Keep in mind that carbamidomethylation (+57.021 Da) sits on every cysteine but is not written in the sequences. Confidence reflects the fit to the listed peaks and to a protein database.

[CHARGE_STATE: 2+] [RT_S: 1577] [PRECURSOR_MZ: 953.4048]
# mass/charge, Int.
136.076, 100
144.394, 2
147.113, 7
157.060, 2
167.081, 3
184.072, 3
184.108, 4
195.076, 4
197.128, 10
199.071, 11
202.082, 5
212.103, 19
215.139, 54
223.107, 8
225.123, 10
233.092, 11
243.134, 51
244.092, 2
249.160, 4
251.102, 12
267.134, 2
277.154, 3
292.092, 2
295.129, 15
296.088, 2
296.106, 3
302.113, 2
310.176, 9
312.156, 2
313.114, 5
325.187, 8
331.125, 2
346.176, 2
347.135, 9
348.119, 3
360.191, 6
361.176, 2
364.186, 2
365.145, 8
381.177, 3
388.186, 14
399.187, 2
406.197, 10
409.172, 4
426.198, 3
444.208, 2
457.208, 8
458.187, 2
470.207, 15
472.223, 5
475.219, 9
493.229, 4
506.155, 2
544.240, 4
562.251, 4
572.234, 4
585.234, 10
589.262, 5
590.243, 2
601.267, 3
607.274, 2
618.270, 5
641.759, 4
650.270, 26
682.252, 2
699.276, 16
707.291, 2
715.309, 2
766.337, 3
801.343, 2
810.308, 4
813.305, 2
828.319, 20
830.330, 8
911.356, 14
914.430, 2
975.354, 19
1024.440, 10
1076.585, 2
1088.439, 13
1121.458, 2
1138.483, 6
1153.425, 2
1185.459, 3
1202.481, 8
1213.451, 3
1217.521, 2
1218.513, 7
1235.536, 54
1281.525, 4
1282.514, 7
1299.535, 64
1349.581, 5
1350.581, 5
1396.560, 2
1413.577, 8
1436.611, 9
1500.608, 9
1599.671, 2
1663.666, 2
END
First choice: ELYSNPNLM[+15.9949]ENDCYK (prob. 99%)
Molecular formula: C80H120N20O30S2
Theoretical neutral mass: 1904.7921 Da
Explained intensity: 84%
Bonds covered: 13 of 14
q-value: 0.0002
Taxon: Acetivibrio thermocellus
Residues the ladder does not order: E1-L2
Peak assignments: Imm-Y 136.076, y1 147.113, internal SN-H2O 184.072, internal NP-CO 184.108, internal SN 202.082, internal NP 212.103, a2 215.139, internal YS-CO 223.107, b2-H2O 225.123, internal YS-H2O 233.092, b2 243.134, internal EN 244.092, internal LY-CO 249.160, internal YS 251.102, internal LY 277.154, y2 310.176, internal PNL 325.187, internal LYS-H2O 346.176, internal YSN-H2O 347.135, internal LYS 364.186, internal YSN 365.145, b3-H2O 388.186, b3 406.197, y3 470.207, internal PNLM[+15.9949] 472.223, b4-H2O 475.219, b4 493.229, internal M[+15.9949]END 506.155, y4 585.234, b5-H2O 589.262, b5-NH3 590.243, internal PNLM[+15.9949]E 601.267, b5 607.274, y10-CH4SO++ 618.270, y10-NH3++ 641.759, y10++ 650.270, y5-NH3 682.252, y5 699.276, y11++ 707.291, internal PNLM[+15.9949]EN 715.309, b7-NH3 801.343, y6-H2O 810.308, y6 828.319, y7-CH4SO 911.356, b8-NH3 914.430, y7 975.354, y8-CH4SO 1024.440, y8 1088.439, y9-CH4SO 1138.483, y9-NH3 1185.459, y9 1202.481, y10-CH4SO 1235.536, y10-H2O 1281.525, y10-NH3 1282.514, y10 1299.535, y11-CH4SO 1349.581, y11-CH4SO iso1 1350.581, y11-NH3 1396.560, y11 1413.577, b12 1436.611, y12 1500.608, y13-CH4SO 1599.671, y13 1663.666

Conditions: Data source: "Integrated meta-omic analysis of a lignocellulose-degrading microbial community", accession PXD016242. Sample details: organism: SEM1b microbial consortium (Ruminiclostridium thermocellum, Coprothermobacter proteolyticus, Methanothermobacter thermautotrophicus and others); material: cells from culture; medium: spruce cellulose medium; time: 23 h. Enzyme used for proteolysis: trypsin. Fragmentation: HCD; instrument: Q Exactive.